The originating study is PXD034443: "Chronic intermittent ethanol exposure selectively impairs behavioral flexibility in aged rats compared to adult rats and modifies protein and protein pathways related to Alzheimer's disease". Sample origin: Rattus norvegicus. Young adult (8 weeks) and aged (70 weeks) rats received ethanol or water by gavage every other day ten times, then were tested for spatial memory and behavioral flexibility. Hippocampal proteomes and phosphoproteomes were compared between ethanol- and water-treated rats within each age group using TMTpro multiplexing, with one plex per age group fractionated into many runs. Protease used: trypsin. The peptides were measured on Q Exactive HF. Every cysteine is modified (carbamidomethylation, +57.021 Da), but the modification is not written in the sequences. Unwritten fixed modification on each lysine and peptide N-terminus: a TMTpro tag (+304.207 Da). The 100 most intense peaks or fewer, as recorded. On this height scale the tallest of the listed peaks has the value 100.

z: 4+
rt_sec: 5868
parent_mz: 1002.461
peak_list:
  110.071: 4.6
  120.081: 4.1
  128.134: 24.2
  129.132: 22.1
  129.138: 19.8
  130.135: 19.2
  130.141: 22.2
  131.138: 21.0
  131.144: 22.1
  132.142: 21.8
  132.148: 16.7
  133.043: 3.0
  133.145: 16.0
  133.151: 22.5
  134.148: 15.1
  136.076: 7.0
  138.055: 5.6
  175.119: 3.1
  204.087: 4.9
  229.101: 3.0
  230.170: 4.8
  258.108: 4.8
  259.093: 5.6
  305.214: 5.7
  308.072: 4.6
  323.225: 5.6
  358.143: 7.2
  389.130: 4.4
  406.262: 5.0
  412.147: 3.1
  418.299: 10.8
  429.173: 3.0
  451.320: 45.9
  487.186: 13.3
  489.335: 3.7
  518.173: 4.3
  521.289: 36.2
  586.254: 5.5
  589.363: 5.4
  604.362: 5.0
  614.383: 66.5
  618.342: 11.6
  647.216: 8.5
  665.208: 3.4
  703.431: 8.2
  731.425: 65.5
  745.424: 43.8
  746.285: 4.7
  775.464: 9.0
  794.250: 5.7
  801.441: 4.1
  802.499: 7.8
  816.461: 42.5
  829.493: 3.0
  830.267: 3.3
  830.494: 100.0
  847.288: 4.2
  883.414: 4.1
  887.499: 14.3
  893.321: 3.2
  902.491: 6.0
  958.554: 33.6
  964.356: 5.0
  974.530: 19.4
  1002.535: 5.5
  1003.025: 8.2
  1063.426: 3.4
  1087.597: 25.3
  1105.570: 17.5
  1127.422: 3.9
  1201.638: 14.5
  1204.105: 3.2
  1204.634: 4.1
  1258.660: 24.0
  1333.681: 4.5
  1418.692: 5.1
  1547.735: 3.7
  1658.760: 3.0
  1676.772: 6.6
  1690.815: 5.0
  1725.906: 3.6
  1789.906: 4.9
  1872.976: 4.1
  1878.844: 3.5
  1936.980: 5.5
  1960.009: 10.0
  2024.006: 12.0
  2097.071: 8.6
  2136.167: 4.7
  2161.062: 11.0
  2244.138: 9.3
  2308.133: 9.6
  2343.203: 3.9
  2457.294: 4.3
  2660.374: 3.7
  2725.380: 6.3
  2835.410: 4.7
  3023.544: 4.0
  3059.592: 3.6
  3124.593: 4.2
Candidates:
1. TDPLVQENGCEEYGIM[Oxidation]CPMEEVMSAAMYK (confidence 90%)
2. TDPLVQENGCEEYGIMCPM[Oxidation]EEVMSAAMYK (confidence 10%)
The fragments leave the site open.
Mods: oxidation on M16
Chemical formula: C157[13C]14H270N36[15N]4O57S6
Calculated monoisotopic mass: 4005.8134 Da
Matched intensity: 78%
Bond coverage: 22 of 28
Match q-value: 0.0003
From protein: Oxidation resistance protein 1 (Oxr1, Q4V8B0)
Residues: 240-268
Organism: Rattus norvegicus
Neutral mass: 4005.815 Da
Matched peaks under the best match: 830.494: b5, 614.383: y2, 731.425: b4, 451.320: y1, 745.424: y3, 816.461: y4, 521.289: b2, 958.554: b6, 1087.597: b7, 128.134: tag reporter, 1258.660: b9, 133.151: tag reporter, 130.141: tag reporter, 131.144: tag reporter, 129.132: tag reporter, 132.142: tag reporter, 131.138: tag reporter, 129.138: tag reporter, 974.530: y6, 130.135: tag reporter, 1105.570: y7, 132.148: tag reporter, 133.145: tag reporter, 134.148: tag reporter, 1201.638: b8, 887.499: y5, 487.186: internal PMEE, 618.342: b3, 703.431: a4, 802.499: a5, 358.143: internal PME, 136.076: Imm-Y, 1676.772: b12, 305.214: whole tag, 259.093: internal EE, 586.254: internal PMEEV, 1418.692: b10, 406.262: b1, 1690.815: y12, 258.108: internal QE, 308.072: internal M[Oxidation]C, 1333.681: y9, 389.130: internal CPM, 518.173: internal CPME, 1204.634: y8, 1547.735: b11, 1878.844: b14-H2O, 133.043: Imm-C(cam), 1658.760: b12-H2O, 229.101: internal PM, 429.173: internal QENG